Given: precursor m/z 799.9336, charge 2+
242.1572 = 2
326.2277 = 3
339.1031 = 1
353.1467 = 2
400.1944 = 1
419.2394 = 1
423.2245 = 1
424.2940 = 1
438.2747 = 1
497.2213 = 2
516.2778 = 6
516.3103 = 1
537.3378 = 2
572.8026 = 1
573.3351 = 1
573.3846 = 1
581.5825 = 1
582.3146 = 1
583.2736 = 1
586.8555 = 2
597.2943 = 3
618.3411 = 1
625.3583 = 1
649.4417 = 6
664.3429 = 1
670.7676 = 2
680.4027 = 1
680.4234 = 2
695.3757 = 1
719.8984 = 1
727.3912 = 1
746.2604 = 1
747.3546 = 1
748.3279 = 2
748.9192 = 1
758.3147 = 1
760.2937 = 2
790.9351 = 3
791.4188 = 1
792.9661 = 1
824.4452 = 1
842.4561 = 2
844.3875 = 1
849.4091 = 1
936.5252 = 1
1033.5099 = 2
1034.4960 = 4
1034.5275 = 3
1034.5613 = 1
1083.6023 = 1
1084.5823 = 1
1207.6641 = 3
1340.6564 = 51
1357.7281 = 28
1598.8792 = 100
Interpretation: AAVPVKPSDAFPNASK
Confidence in the match: 0.70
Observed mass: 1597.853 Da
What each peak is: 242.1572 b3; 438.2747 b5; 516.2778 y5; 572.8026 y11-NH3^2+; 582.3146 b12-NH3^2+; 719.8984 y14-H2O^2+; 790.9351 p-H2O^2+; 791.4188 p-NH3^2+; 849.4091 y8; 936.5252 b10; 1033.5099 y10; 1083.6023 b11; 1357.7281 y13; 1598.8792 p

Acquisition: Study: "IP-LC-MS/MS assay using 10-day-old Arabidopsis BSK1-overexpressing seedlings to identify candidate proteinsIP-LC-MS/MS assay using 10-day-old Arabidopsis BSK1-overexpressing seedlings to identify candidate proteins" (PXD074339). This sample is of Arabidopsis thaliana origin. Experimental condition: material: seedlings; time: 10 days; extract: anti-GFP immunoprecipitation. enzyme=trypsin. Instrument: timsTOF Pro; fragmentation: CID.